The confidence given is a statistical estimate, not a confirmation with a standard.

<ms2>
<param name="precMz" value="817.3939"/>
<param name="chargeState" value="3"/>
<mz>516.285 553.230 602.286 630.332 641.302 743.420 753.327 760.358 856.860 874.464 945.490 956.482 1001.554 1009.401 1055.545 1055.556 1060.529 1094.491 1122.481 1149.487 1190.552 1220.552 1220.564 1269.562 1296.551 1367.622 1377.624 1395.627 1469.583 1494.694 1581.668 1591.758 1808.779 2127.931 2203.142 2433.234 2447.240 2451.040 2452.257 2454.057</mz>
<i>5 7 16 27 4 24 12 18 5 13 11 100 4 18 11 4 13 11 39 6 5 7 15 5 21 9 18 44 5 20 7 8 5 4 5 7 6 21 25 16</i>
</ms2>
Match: FN[Ammonia-loss]EEHIPDSPFVVPVASPSGDAR [less likely]
Peak labels: 602.286: y6, 753.327: b6, 760.358: y8, 956.482: y10, 1055.545: y11, 1094.491: b21-17^2, 1149.487: b10, 1296.551: b11, 1367.622: a12, 1377.624: b12-18, 1395.627: b12, 1494.694: b13, 1591.758: b14

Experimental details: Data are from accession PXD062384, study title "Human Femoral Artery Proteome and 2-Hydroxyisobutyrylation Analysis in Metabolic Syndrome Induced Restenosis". This sample is of Homo sapiens origin. The protease here was trypsin. What were the spectra measured on? timsTOF Pro. The peak lists were processed by MaxQuant, which moves fragments of known charge to their 1+ m/z.